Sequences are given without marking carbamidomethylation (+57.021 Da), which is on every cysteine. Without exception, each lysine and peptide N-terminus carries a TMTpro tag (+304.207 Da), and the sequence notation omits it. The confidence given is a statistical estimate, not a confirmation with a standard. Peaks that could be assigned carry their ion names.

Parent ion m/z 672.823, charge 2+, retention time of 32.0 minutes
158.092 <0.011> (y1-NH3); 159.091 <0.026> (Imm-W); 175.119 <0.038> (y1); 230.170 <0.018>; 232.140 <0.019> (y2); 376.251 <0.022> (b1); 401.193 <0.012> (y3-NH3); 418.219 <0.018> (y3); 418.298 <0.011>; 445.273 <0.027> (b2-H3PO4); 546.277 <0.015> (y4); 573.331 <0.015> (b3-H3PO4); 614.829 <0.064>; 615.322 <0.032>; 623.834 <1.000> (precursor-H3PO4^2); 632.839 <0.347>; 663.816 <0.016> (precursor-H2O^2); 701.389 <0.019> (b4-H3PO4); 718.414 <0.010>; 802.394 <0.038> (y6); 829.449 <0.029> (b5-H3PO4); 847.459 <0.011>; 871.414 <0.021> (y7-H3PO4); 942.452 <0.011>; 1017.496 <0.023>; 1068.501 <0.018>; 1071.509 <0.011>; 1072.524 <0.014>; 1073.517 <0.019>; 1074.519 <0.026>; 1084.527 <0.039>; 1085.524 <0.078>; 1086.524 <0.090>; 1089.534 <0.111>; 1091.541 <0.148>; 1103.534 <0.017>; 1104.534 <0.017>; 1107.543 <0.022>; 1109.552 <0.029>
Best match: AS(ph)QQQWGR
ID confidence: 99%
Mods: phosphorylation on S2; Chemical formula: C48[13C]7H87N16[15N]2O19P; Theoretical neutral mass: 1343.6308 Da; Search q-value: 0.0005; Protein match: Serine/threonine-protein kinase 33 (STK33, Q9BYT3); Position in protein: 86-93

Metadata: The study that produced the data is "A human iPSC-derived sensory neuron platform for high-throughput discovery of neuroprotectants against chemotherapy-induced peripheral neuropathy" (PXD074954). The sample was obtained from Homo sapiens. The study builds a human iPSC-derived sensory neuron model of paclitaxel-induced axon degeneration and screens kinase inhibitors for neuroprotection, identifying STE20 kinases (MAP4K4, MINK1, TNIK) as targets. This dataset holds the 24 high-pH reversed-phase fractions of one TMTpro 18plex phosphoproteome multiplex, in which the compared conditions are mixed within each run. Conditions of this sample: run type: fraction series; extract: Fe-NTA phosphopeptide enrichment; fraction: 23. The digest was prepared with trypsin. Instrument: Orbitrap Ascend; fragmentation: HCD.